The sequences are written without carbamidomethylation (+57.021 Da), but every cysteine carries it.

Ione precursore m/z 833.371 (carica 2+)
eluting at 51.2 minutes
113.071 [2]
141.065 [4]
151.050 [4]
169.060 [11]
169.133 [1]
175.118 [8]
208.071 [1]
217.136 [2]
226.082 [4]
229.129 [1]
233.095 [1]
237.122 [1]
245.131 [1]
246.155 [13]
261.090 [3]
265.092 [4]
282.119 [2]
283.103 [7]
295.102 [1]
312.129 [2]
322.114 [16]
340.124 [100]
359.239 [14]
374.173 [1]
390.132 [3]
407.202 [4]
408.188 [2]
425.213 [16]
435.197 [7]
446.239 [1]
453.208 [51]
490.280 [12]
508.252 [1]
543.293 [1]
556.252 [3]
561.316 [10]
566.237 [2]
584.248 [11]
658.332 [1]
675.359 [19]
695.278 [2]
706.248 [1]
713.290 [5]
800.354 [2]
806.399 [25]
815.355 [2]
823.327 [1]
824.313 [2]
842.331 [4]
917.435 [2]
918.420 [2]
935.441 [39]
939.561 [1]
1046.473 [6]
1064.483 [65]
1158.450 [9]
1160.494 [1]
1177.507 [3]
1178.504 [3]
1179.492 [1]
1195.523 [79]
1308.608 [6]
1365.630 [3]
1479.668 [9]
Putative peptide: [+42.0106]-SGGGGLMEEMNAMLAR (confidence 0.99)
Molecular formula: C66H112N20O24S3
Calculated mass: 1664.7320 Da
Share of listed intensity explained: 86%
Backbone bonds with an ion: 13 of 15
Taxon: Homo sapiens
Marked peaks:
169.060: b2-H2O
175.118: y1
217.136: int. LM-CO
226.082: b3-H2O
229.129: y2-NH3
233.095: int. ME-CO
245.131: int. LM
246.155: y2
261.090: int. ME
283.103: b4-H2O
340.124: b5-H2O
359.239: y3
374.173: int. LME
390.132: int. MEE
453.208: b6-H2O
490.280: y4
561.316: y5
584.248: b7-H2O
658.332: y6-NH3
675.359: y6
713.290: b8-H2O
806.399: y7
842.331: b9-H2O
917.435: y8-H2O
918.420: y8-NH3
935.441: y8
1046.473: y9-H2O
1064.483: y9
1158.450: b12-H2O
1177.507: y10-H2O
1178.504: y10-NH3
1195.523: y10
1308.608: y11
1365.630: y12
1479.668: y14

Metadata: The sample was sourced from Homo sapiens. The proteins underwent trypsin digestion. Fragment ions were generated by HCD.